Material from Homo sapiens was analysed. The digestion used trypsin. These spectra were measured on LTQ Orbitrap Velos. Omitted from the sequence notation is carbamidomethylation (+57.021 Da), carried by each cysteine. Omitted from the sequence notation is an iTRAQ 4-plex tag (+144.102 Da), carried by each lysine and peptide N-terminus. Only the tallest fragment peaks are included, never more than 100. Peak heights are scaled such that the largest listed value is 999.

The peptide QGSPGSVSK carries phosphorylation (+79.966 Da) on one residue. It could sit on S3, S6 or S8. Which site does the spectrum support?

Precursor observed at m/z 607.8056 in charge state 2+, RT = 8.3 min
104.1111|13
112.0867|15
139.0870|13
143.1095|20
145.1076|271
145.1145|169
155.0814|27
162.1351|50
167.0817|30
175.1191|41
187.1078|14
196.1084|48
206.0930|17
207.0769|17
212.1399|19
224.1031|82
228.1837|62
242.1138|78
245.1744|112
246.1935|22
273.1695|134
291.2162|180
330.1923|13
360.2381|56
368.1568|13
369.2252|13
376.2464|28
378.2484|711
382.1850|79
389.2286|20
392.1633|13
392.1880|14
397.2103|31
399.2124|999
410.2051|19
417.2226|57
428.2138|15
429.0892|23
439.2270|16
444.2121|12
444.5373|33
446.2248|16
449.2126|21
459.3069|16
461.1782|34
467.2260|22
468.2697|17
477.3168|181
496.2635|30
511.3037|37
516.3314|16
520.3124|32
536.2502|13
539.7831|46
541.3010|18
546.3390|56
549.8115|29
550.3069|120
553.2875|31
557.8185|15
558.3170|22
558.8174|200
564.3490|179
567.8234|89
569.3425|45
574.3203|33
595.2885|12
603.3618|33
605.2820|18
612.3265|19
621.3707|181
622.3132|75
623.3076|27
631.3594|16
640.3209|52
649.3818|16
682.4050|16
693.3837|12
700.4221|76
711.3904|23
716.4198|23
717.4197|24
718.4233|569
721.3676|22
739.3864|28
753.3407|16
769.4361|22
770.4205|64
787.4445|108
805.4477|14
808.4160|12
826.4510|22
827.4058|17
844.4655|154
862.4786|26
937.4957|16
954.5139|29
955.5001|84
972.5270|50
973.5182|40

The site is S3, that is, QGS[Phospho]PGSVSK. With the modification on S3 there is a fit to y4 at 564.3490, y5 at 621.3707 and y6 at 718.4233; with it on S6 there is not. Judged by y2 at 378.2484, y3 at 477.3168 and y6 at 718.4233, the fit is to S3 and not to S8.

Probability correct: 0.99
Fragment annotation: 155.0814: int(PG); 187.1078: int(SV); 224.1031: int(PGS-18); 242.1138: int(PGS); 245.1744: a1; 273.1695: b1; 291.2162: y1; 330.1923: b2; 360.2381: y2-18; 378.2484: y2; 399.2124: b3-98; 428.2138: int(PGSVS); 459.3069: y3-18; 477.3168: y3; 496.2635: b4-98; 546.3390: y4-18; 553.2875: b5-98; 558.8174: parent-98^2; 564.3490: y4; 603.3618: y5-18; 621.3707: y5; 640.3209: b6-98; 718.4233: y6; 739.3864: b7-98; 787.4445: y7-98; 844.4655: y8-98